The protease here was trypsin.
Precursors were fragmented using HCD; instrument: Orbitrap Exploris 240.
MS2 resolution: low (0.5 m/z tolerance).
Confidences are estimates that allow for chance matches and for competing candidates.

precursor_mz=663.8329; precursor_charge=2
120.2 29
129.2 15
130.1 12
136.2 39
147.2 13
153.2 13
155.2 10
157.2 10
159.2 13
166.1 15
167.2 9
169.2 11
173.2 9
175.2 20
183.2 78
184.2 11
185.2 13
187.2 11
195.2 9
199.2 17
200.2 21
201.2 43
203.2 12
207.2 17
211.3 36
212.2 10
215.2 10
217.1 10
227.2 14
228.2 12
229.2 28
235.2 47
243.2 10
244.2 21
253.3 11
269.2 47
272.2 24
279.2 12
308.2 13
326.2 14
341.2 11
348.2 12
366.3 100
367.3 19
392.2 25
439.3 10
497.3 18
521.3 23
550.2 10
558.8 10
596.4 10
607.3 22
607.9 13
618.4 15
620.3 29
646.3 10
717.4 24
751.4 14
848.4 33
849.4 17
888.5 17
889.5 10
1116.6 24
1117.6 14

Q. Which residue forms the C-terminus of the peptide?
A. The residue is leucine or isoleucine (L/I).

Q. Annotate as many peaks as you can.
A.
m/z 269.2: y2 +HL
m/z 366.3: y3 +P
m/z 497.3: y4 +M
m/z 596.4: y5 +V
m/z 888.5: y7 +YE
m/z 1116.6: y9 +PM
m/z 558.8: y9²⁺
m/z 607.3: y10²⁺ +P
m/z 211.3: b2 +LP
m/z 308.2: b3 +P
m/z 439.3: b4 +M
m/z 348.2: y3-H2O
m/z 183.2: a2
m/z 136.2: imm(Y)
m/z 367.3: y3+i
m/z 889.5: y7+i
m/z 1117.6: y9+i

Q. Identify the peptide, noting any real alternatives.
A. {"LPPMYEVMPHL": "confident, 99%"}

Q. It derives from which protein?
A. Hexamerin 70b (Hex70b, Q6J4Q1), residues 157 to 167.

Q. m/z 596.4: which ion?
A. m/z 596.4 = y5; the last 5 residues (VMPHL), charge 1+.

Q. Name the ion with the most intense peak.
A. At m/z 366.3: y3, corresponding to the last 3 residues (PHL), charge 1+.